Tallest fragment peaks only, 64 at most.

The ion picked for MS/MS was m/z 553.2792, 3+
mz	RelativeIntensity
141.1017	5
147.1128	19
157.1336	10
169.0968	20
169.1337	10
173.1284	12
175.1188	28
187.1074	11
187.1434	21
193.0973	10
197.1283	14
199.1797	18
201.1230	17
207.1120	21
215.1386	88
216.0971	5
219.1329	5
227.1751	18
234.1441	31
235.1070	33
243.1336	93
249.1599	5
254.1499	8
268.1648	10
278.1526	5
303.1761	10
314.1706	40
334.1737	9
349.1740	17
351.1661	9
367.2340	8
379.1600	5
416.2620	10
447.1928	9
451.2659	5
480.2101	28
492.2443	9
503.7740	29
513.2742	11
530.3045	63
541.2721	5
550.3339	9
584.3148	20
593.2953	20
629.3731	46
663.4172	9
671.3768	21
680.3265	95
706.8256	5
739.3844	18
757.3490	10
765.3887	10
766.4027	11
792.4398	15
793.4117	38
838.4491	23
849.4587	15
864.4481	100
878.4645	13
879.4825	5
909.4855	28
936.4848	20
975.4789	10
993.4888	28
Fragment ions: 175.1188 [y1], 216.0971 [b3], 303.1761 [y2], 351.1661 [a4], 379.1600 [b4], 416.2620 [y3], 492.2443 [b5], 513.2742 [y4-NH3], 530.3045 [y4], 593.2953 [b6], 629.3731 [y5], 792.4398 [y6], 849.4587 [y7], 936.4848 [y8]
Sequence: TGGYLTESGYVNLQR - 0.99
Modified residues: none
Calculated monoisotopic mass: 1656.8107 Da
Explained intensity: 20%
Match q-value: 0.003
From protein: 5'-3' exoribonuclease (Xrn2, A6K799)
Location: 374-388
Protein's organism: Rattus norvegicus
Observed mass: 1656.816 Da

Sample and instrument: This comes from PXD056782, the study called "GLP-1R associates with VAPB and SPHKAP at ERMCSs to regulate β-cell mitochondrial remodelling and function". Biological source: Rattus norvegicus. Recorded for this sample: material: beta cell line (insulinoma cells); extract: anti-FLAG co-immunoprecipitate, on-bead tryptic digest. The protein sample was treated with trypsin for digestion. How were the spectra acquired? On Q Exactive, using HCD.